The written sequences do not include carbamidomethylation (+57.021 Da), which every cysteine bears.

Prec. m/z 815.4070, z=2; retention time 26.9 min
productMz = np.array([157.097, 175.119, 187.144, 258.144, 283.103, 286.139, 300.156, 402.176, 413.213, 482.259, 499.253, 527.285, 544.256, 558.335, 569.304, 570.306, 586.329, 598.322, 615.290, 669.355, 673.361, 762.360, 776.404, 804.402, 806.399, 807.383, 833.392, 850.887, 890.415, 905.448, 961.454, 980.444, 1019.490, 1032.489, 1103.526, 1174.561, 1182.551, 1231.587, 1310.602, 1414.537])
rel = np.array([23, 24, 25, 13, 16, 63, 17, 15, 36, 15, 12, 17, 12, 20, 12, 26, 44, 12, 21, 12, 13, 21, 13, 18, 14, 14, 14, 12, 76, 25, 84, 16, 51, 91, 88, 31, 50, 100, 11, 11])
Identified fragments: 413.213 [y3], 544.256 [y4], 615.290 [y5], 762.360 [y6], 833.392 [y7], 890.415 [y8], 961.454 [y9], 1032.489 [y10], 1103.526 [y11], 1174.561 [y12], 1231.587 [y13], 157.097 [b2], 286.139 [b3], 527.285 [b6], 598.322 [b7], 669.355 [b8], 258.144 [a3], 806.399 [parent-H2O 2+], 300.156 [internal GEL]
Putative peptide: VGELGAAAAGAFAMHEK
Est. probability: 0.99
Calculated mass: 1628.7981 Da; Share of listed intensity explained: 63%; Neutral mass: 1628.799 Da; Stretches of unproven order: V1-G2, H15-K17
Probable co-eluting peptide: FGNGAYNTMDNGVLR/2 at m/z 814.88, with 175.119 [y1], 558.335 [y5], 673.361 [y6], 804.402 [y7], 905.448 [y8], 1019.490 [y9], 1182.551 [y10]

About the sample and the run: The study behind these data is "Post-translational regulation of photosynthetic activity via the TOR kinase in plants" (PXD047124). organism=Nicotiana benthamiana. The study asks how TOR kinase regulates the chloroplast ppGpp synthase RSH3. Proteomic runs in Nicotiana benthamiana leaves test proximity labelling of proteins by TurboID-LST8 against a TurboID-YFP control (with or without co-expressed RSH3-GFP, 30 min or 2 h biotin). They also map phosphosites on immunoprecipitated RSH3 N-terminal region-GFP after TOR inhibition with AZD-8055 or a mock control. The sample: material: leaf; treatment: vehicle (DMSO). Peptides were produced with trypsin as the protease. Which instrument and fragmentation? Q Exactive and HCD.